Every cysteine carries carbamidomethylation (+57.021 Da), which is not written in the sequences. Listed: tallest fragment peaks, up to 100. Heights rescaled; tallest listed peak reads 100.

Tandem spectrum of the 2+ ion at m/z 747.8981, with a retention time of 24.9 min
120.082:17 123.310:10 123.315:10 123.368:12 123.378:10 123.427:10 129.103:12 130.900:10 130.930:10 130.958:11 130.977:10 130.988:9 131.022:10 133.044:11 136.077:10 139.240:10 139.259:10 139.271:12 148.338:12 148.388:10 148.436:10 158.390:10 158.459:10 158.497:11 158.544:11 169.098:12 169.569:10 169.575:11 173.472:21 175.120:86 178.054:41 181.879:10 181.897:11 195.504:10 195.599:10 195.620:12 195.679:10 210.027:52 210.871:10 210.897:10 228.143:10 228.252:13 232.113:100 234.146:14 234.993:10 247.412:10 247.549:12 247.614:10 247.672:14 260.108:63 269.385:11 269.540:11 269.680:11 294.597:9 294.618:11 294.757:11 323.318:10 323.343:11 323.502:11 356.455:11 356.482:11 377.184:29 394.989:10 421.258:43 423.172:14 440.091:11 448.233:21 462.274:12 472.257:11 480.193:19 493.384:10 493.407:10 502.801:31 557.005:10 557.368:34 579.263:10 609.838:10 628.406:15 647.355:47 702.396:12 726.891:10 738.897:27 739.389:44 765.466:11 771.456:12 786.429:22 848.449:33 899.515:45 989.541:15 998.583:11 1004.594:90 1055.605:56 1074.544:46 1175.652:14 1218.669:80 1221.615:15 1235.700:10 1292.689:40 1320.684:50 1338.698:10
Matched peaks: y1 175.120 | y3 421.258 | y5 647.355 | y10 1235.700 | b2 260.108 | b3 423.172 | b4 480.193 | b5 579.263 | b7 848.449 | b9 1074.544 | b10 1221.615 | b11 1320.684 | y6-17 786.429 | y7-17 899.515 | y8-17 998.583 | y9-17 1055.605 | y10-17 1218.669 | y10-17(2+) 609.838 | a1 133.044 | a2 232.113 | a11 1292.689 | precursor-18(2+) 738.897 | precursor-17(2+) 739.389 | imm F 120.082 | imm Y 136.077
Top candidate: CVYGVLRPEFVR (0.99)
Modifications: only the fixed ones
Elemental formula: C68H107N19O17S
Precursor mass error: +0.2 ppm
Intensity explained: 46%
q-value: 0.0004
Protein match: Putative inosine-5'-monophosphate dehydrogenase related protein II (PAB2191, Q1Q1N9)
Position in protein: 125-136
Precursor neutral mass: 1493.782 Da
Order not fixed by the main ion series: C1-V2, L6-R7, P8-E9

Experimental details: Taxonomy: Candidatus Kuenenia stuttgartensis. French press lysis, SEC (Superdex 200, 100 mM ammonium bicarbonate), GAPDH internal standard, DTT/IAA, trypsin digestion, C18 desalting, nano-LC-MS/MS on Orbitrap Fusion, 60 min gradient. Experimental condition: run type: fraction series; strain: CSTR1; material: cell extract; extract: size exclusion fraction F18 (0.5 mL); fraction: F18. The proteins were cleaved with trypsin. Fragmentation was carried out by HCD, with Orbitrap Fusion as the instrument.